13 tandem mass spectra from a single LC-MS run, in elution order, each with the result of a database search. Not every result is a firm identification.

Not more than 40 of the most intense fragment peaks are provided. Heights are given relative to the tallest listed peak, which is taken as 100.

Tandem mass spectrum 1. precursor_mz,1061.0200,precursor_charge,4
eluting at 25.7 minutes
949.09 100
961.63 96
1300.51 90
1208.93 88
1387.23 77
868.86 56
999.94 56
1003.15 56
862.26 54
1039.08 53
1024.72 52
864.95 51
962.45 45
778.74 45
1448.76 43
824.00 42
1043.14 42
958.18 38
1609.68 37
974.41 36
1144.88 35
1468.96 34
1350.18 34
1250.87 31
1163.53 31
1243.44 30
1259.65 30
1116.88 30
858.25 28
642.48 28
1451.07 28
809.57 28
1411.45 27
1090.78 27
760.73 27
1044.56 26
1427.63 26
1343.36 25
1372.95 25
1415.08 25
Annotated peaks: 961.63 -> y9, 1163.53 -> y11, 1300.51 -> y12, 1468.96 -> y14, 778.74 -> y15 2+, 949.09 -> b15 2+, 999.94 -> b16 2+, 1043.14 -> b17 2+, 1208.93 -> b20 2+, 1343.36 -> b23 2+, 1044.56 -> y10-H2O, 962.45 -> y9 13C
Top candidate: [TMT6plex]-TQSEESRPQSLQQPATSTTETPASPAHTTPQTQSTSGR selected as M+1
Confidence in the match: 70%
Competing matches: [TMT6plex]-TQ[Deamidated]SEESRPQSLQQPATSTTETPASPAHTTPQTQSTSGR (5%)

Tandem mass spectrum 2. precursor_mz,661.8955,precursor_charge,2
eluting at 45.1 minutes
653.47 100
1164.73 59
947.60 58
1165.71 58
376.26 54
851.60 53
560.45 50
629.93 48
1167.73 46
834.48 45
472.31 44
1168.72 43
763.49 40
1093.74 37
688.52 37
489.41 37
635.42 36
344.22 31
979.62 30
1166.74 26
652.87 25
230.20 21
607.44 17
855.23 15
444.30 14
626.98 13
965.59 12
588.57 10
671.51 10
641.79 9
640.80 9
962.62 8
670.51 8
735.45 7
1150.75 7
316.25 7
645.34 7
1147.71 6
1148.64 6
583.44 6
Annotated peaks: 376.26 -> y1, 489.41 -> y2, 560.45 -> y3, 688.52 -> y4, 851.60 -> y5, 979.62 -> y6, 344.22 -> b1, 472.31 -> b2, 635.42 -> b3, 763.49 -> b4, 834.48 -> b5, 947.60 -> b6, 670.51 -> y4-H2O, 671.51 -> y4-NH3, 962.62 -> y6-NH3, 316.25 -> a1, 444.30 -> a2, 607.44 -> a3, 735.45 -> a4, 652.87 -> p-H2O 2+
Top candidate: [TMT6plex]-NQYQALK[TMT6plex]
Confidence in the match: 99%
Competing matches: none in contention

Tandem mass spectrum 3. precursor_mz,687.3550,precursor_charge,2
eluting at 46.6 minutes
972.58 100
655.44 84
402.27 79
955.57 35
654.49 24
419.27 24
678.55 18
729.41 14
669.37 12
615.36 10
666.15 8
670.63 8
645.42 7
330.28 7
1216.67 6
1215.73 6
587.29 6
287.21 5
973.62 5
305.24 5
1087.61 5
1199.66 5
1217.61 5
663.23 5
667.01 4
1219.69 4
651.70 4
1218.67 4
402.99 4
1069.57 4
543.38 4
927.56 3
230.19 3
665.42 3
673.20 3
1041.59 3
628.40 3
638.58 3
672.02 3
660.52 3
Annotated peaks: 419.27 -> y3, 645.42 -> y5, 972.58 -> y9, 1087.61 -> y10, 287.21 -> b1, 402.27 -> b2, 615.36 -> b5, 729.41 -> b6, 955.57 -> b8, 1199.66 -> b10, 305.24 -> y2-NH3, 628.40 -> y5-NH3, 1069.57 -> y10-H2O, 587.29 -> a5, 927.56 -> a8, 678.55 -> p-H2O 2+, 973.62 -> y9 13C
Top candidate: [TMT6plex]-GN[Deamidated]GGVNPEPFR
Confidence in the match: 99%
Competing matches: none in contention

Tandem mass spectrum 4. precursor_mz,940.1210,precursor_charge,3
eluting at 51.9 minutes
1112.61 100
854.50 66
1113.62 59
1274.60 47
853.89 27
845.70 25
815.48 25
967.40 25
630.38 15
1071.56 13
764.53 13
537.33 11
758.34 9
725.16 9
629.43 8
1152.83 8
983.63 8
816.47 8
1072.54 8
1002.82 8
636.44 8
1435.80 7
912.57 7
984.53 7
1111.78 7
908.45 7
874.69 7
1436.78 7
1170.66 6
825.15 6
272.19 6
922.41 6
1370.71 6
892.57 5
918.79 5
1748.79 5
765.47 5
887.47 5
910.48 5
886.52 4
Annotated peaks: 272.19 -> y2, 758.34 -> y6, 815.48 -> y7, 886.52 -> y8, 1071.56 -> y10, 1170.66 -> y11, 1370.71 -> y13, 853.89 -> y17 2+, 918.79 -> y18 2+, 630.38 -> b4, 912.57 -> b7, 983.63 -> b8, 1112.61 -> b9, 725.16 -> b13 2+, 825.15 -> b15 2+, 874.69 -> b16 2+, 967.40 -> b18 2+, 1002.82 -> b19 2+, 1152.83 -> b22 2+, 845.70 -> y17-NH3 2+, 816.47 -> y7 13C, 1072.54 -> y10 13C, 1113.62 -> b9 13C
Top candidate: [TMT6plex]-AQ[Deamidated]EAPGQAEPPAAAEVQGAGNENEPR
Confidence in the match: 55%
Competing matches: [TMT6plex]-AQEAPGQ[Deamidated]AEPPAAAEVQGAGNENEPR (25%)
The site of the modification is ambiguous.

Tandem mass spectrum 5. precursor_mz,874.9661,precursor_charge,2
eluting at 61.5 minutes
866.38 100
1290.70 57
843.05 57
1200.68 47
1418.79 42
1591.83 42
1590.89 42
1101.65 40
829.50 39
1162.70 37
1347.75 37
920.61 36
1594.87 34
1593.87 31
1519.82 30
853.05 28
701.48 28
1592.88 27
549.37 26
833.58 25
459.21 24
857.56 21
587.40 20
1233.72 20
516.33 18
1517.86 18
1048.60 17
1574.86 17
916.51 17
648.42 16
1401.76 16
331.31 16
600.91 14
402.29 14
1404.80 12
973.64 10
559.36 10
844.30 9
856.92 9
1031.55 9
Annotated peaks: 402.29 -> y4, 549.37 -> y5, 648.42 -> y6, 833.58 -> y8, 920.61 -> y9, 1048.60 -> y10, 1162.70 -> y11, 1233.72 -> y12, 1290.70 -> y13, 1418.79 -> y14, 331.31 -> b1, 459.21 -> b2, 516.33 -> b3, 587.40 -> b4, 701.48 -> b5, 829.50 -> b6, 916.51 -> b7, 973.64 -> b8, 1101.65 -> b9, 1200.68 -> b10, 1347.75 -> b11, 1404.80 -> b12, 1517.86 -> b13, 1574.86 -> b14, 1031.55 -> y10-NH3, 1401.76 -> y14-NH3, 559.36 -> a4, 866.38 -> p-H2O 2+
Top candidate: [TMT6plex]-TQGANQSGQVFGLGR
Confidence in the match: 99%
Competing matches: none in contention

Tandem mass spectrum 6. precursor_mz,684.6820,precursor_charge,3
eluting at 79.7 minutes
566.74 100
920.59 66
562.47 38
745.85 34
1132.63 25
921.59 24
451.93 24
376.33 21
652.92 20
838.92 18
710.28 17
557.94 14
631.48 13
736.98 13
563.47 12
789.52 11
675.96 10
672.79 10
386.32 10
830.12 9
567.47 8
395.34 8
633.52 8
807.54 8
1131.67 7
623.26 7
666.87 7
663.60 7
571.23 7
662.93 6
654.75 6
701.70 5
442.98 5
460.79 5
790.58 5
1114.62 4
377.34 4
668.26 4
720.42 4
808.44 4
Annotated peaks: 376.33 -> y1, 562.47 -> y2, 633.52 -> y3, 666.87 -> y10 2+, 720.42 -> b5, 807.54 -> b6, 710.28 -> b12 2+, 745.85 -> b13 2+, 838.92 -> b14 2+, 386.32 -> b2-H2O, 789.52 -> b6-H2O, 736.98 -> b13-H2O 2+, 830.12 -> b14-H2O 2+, 557.94 -> b9-H2O 2+ or y8-H2O 2+, 566.74 -> y8 2+ or b9 2+, 920.59 -> y6 or b7, 1132.63 -> y8 or b9, 377.34 -> y1 13C, 563.47 -> y2 13C, 790.58 -> b6-H2O 13C, 808.44 -> b6 13C
Top candidate: [TMT6plex]-SSTNTSLPDDN[Deamidated]GAWK[TMT6plex]
Confidence in the match: 50%
Competing matches: none in contention

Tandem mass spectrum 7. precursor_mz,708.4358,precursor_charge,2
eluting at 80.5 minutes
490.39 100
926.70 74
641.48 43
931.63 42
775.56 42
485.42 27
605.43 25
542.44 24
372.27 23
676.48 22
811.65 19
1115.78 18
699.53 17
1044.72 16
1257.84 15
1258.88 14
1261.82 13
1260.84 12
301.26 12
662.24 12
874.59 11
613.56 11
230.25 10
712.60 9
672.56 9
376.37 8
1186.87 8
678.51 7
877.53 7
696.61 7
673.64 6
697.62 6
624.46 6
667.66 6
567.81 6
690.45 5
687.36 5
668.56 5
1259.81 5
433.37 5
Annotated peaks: 376.37 -> y1, 433.37 -> y2, 490.39 -> y3, 605.43 -> y4, 775.56 -> y6, 874.59 -> y7, 931.63 -> y8, 1044.72 -> y9, 1115.78 -> y10, 301.26 -> b1, 372.27 -> b2, 485.42 -> b3, 542.44 -> b4, 641.48 -> b5, 712.60 -> b6, 811.65 -> b7, 926.70 -> b8, 687.36 -> y5-NH3, 624.46 -> b5-NH3, 699.53 -> p-H2O 2+
Top candidate: [TMT6plex]-AALGVAVDGGK[TMT6plex]
Confidence in the match: 99%
Competing matches: none in contention

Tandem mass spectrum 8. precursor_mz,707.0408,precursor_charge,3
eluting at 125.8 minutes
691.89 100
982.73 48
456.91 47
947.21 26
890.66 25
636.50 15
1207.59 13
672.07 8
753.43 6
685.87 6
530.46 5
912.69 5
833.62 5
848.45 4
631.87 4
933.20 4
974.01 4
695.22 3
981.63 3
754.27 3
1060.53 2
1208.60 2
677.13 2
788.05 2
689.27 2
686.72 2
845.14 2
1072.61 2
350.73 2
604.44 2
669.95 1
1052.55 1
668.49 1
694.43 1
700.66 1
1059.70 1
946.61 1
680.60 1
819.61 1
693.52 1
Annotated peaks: 848.45 -> y7, 1060.53 -> y9, 1207.59 -> y10, 912.69 -> b4, 456.91 -> b4 2+, 530.46 -> b5 2+, 636.50 -> b7 2+, 672.07 -> b8 2+, 753.43 -> b9 2+, 833.62 -> b10 2+, 890.66 -> b11 2+, 947.21 -> b12 2+, 982.73 -> b13 2+, 1208.60 -> y10 13C
Top candidate: [TMT6plex]-LK[TMT6plex]PDFPDAYC[Carbamidomethyl]NLAH
Confidence in the match: 99%
Competing matches: none in contention

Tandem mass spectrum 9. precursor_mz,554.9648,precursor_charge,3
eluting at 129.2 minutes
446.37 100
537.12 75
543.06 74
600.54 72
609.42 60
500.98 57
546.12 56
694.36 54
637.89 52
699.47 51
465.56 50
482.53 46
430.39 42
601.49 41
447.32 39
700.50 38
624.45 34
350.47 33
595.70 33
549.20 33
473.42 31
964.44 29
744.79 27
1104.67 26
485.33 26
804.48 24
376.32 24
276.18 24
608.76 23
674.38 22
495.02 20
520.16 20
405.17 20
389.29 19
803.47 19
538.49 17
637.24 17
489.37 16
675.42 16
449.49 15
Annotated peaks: 276.18 -> y2, 389.29 -> y3, 446.37 -> y4, 674.38 -> y6, 803.47 -> y7, 482.53 -> y8 2+, 600.54 -> b3, 699.47 -> b4, 495.02 -> b6 2+, 608.76 -> b8 2+, 637.24 -> b9 2+, 694.36 -> b10 2+, 744.79 -> b11 2+, 447.32 -> y4 13C
Top candidate: [TMT6plex]-LQEVC[Carbamidomethyl]EDLGITR selected as M+1
Confidence in the match: 99%
Competing matches: none in contention

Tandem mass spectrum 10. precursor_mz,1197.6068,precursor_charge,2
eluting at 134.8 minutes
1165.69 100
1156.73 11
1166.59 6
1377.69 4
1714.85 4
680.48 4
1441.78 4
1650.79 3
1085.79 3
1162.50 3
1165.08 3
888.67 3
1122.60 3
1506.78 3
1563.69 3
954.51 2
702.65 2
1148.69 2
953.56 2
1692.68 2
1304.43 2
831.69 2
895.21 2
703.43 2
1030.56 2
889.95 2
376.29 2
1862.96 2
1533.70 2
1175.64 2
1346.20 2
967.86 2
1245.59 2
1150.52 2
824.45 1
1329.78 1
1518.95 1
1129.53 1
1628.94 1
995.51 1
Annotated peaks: 702.65 -> y5, 831.69 -> y6, 888.67 -> y7, 1148.69 -> y9, 680.48 -> b4, 953.56 -> b7
Top candidate: [TMT6plex]-TGYESGEYEM[Oxidation]LGEGLGVK[TMT6plex] selected as M+1
Confidence in the match: 90%
Competing matches: none in contention

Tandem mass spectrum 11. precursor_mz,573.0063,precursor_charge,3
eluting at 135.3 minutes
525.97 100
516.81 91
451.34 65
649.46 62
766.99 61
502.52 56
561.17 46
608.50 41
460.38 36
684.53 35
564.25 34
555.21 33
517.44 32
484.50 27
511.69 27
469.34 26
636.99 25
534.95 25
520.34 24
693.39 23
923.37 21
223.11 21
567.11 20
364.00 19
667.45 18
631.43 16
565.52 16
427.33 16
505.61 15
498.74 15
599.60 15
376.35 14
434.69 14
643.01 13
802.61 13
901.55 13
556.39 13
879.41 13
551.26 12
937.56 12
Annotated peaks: none made
Top candidate: no reliable match

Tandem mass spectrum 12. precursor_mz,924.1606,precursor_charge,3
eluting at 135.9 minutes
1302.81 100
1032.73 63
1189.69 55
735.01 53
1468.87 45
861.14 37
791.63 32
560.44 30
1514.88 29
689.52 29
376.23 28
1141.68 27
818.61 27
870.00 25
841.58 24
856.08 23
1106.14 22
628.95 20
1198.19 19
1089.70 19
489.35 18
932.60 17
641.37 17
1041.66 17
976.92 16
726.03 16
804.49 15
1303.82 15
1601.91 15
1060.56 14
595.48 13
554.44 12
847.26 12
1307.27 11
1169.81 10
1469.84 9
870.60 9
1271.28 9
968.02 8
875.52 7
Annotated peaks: 376.23 -> y1, 489.35 -> y2, 560.44 -> y3, 689.52 -> y4, 818.61 -> y5, 1032.73 -> y7, 1169.81 -> y8, 628.95 -> y9 2+, 1468.87 -> y11, 735.01 -> y11 2+, 791.63 -> y12 2+, 856.08 -> y13 2+, 554.44 -> b3, 641.37 -> b4, 804.49 -> b5, 932.60 -> b6, 1060.56 -> b7, 1189.69 -> b8, 595.48 -> b8 2+, 1302.81 -> b9, 1514.88 -> b11, 1601.91 -> b12, 870.00 -> b13 2+, 976.92 -> b15 2+, 1041.66 -> b16 2+, 1106.14 -> b17 2+, 1141.68 -> b18 2+, 1198.19 -> b19 2+, 726.03 -> y11-H2O 2+, 847.26 -> y13-H2O 2+, 861.14 -> b13-H2O 2+, 968.02 -> b15-H2O 2+, 1303.82 -> b9 13C, 1469.84 -> y11 13C
Top candidate: [TMT6plex]-PNISYQQELPDSHLTEEALK[TMT6plex]
Confidence in the match: 99%
Competing matches: none in contention

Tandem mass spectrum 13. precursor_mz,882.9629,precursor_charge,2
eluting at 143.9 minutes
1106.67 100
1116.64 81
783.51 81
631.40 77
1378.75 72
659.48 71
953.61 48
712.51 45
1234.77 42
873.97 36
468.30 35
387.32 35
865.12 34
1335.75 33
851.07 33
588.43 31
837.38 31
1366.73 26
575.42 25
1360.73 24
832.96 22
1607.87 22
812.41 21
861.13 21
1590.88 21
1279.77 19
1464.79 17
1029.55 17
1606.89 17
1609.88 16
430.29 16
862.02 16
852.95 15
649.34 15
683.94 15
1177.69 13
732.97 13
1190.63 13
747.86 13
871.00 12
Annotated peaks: 387.32 -> y3, 649.34 -> y5, 1106.67 -> y9, 1177.69 -> y10, 1234.77 -> y11, 1335.75 -> y12, 1464.79 -> y13, 732.97 -> y13 2+, 430.29 -> b2, 588.43 -> b4, 659.48 -> b5, 1029.55 -> b8, 1116.64 -> b9, 1378.75 -> b11, 1590.88 -> b13, 1360.73 -> b11-H2O, 631.40 -> a5 or y5-H2O, 873.97 -> p-H2O 2+
Top candidate: [TMT6plex]-AQ[Deamidated]TGAPC[Carbamidomethyl]LSFDIVR
Confidence in the match: 99%
Competing matches: none in contention

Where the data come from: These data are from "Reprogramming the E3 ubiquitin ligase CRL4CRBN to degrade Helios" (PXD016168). Derived from Homo sapiens. Sample conditions: run type: fraction series; strain: Jurkat; material: cells; health: T-cell acute lymphoblastic leukemia cell line; time: 4 hours; tmt channels: vehicle (DMSO) x3, ALV1 1 µM, ALV2 1 µM; fraction: 19. Proteins were cut into peptides with trypsin. Note that the data were acquired on Orbitrap Fusion Lumos with CID fragmentation. Expect fragment mass errors of up to 0.5 m/z.